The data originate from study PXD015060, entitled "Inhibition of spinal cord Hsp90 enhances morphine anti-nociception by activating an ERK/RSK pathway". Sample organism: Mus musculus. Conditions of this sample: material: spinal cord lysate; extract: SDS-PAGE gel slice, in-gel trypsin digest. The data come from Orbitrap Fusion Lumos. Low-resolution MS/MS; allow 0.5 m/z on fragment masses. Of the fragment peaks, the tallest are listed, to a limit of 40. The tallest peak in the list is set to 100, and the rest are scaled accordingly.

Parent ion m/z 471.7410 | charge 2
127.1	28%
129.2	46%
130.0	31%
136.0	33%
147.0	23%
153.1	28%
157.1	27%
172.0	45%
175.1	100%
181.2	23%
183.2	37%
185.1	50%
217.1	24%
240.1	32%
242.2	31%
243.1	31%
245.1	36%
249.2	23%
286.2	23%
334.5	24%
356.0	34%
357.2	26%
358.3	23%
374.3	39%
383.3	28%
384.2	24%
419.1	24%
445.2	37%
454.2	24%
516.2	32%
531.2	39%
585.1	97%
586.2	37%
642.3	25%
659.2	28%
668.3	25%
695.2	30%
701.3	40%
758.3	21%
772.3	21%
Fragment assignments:
- 175.1: y1
- 374.3: y4
- 445.2: y5
- 516.2: y6
- 701.3: y9
- 758.3: y10
- 185.1: b2
- 242.2: b3
- 356.0: b5
- 286.2: y3-17
- 157.1: a2 or y1-18
Interpretation: [Acetyl]-AAGGGAAAAAGR
Est. probability: 0.99
Mods: acetylation on the N-terminus | Matched intensity: 32% | Protein's organism: Mus musculus | Stretches of unproven order: A1-A2, A9-G11